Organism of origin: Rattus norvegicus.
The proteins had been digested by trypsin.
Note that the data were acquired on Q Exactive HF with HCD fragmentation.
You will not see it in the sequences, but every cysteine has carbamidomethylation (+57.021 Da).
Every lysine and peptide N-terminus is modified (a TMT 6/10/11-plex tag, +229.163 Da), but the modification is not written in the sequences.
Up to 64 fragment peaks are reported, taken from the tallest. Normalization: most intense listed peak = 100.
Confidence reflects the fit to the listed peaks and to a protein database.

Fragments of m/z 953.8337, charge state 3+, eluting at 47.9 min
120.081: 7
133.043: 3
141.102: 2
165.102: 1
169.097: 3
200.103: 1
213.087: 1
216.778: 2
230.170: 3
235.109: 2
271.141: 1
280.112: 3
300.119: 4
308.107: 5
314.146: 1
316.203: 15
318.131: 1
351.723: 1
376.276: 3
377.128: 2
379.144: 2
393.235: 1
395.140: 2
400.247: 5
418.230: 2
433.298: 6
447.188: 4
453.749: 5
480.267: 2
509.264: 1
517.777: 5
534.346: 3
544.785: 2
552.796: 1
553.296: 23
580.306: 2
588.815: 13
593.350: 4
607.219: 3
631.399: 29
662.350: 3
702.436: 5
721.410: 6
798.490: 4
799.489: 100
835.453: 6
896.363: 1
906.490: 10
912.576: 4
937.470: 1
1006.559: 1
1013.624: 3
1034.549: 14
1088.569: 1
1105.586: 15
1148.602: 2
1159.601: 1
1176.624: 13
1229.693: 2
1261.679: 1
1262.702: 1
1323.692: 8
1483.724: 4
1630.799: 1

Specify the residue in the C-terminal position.
Lysine [K].

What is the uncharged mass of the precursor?
It is 2858.479 Da, since (m/z − 1.00728) × 3 gives that value.

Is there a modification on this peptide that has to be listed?
No, none to report.

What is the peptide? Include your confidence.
{"YSIQNAQAAFCFSETIPAPTGK": "99%"}

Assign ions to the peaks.
y6 at 799.489; y4 at 631.399; y4 2+ at 316.203; b8 at 1105.586; b7 at 1034.549; b9 at 1176.624; b6 at 906.490; b10 at 1323.692; immonium F at 120.081; b4 at 721.410; b5 at 835.453; y2 at 433.298; y6 2+ at 400.247; internal FC at 308.107; y5 at 702.436; b3 at 593.350; b11 at 1483.724; y7 at 912.576; internal SET-H2O at 300.119; tag ion at 230.170; y3 at 534.346; internal PA at 169.097; y1 at 376.276; internal FC-CO at 280.112; y8 at 1013.624; immonium C(cam) at 133.043; internal AFC at 379.144; internal CFS at 395.140; internal PA-CO at 141.102; internal CFS-H2O at 377.128; y10 at 1229.693; b2 at 480.267; internal FS at 235.109; b1 at 393.235; internal AQA at 271.141; internal SET at 318.131; y5 2+ at 351.723; b12 at 1630.799; a7 at 1006.559; internal AQ at 200.103; b9-NH3 at 1159.601; internal QNA at 314.146; b8-NH3 at 1088.569

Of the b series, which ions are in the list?
b1, b2, b3, b4, b5, b6, b7, b8, b9, b10, b11 and b12.

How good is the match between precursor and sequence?
The expected m/z is 953.8299, making the error +4.0 ppm.